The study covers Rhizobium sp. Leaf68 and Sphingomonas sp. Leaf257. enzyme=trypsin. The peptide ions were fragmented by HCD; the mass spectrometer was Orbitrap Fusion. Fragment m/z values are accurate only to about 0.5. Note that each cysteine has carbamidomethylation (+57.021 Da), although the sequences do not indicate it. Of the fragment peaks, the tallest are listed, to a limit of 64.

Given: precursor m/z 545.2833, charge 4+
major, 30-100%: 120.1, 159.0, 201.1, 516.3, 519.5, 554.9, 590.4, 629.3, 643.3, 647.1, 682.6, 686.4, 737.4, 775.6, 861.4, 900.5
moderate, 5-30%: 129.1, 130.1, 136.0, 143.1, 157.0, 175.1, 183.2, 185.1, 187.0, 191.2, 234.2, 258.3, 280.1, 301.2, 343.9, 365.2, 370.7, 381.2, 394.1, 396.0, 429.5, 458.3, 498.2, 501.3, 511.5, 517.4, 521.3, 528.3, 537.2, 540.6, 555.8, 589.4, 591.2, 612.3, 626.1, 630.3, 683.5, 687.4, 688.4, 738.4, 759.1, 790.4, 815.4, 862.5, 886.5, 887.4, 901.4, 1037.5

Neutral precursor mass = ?
2177.104 Da, i.e. (m/z − 1.00728) × 4.

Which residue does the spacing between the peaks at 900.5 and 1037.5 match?
Gap of 137.0 observed, consistent with residue mass 137.1 for histidine (H).

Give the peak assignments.
y1+ +R = 175.1, y4+ +AFK = 521.3, y6+ +TD = 737.4, y7+ +Y = 900.5, y8+ +H = 1037.5, y8++ = 519.5, y9++ +A = 554.9, y10++ +A = 590.4, y11++ +I = 647.1, y12++ +A = 682.6, y13++ +W = 775.6, b4++ = 201.1, b5+ +D = 516.3, b6+ +I = 629.3, b7+ +W = 815.4, b8+ +A = 886.5, imm. F = 120.1, imm. Y = 136.0, imm. W = 159.0, b5+ isotope = 517.4, b6+ isotope = 630.3, y6+ isotope = 738.4, b8+ isotope = 887.4, y7+ isotope = 901.4

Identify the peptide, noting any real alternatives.
KSGQDIWAIAAHYTDAFKR
How sure: 0.99

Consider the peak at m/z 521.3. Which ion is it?
m/z 521.3 is y4+: the last 4 residues (AFKR), charge 1+.

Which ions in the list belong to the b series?
b4, b5, b6, b7 and b8.

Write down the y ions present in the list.
y1, y4, y6, y7, y8, y9, y10, y11, y12 and y13.

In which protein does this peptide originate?
Cysteine--tRNA ligase (cysS, A0ABU5LPE6, Sphingomonas sanguinis), residues 96 to 114.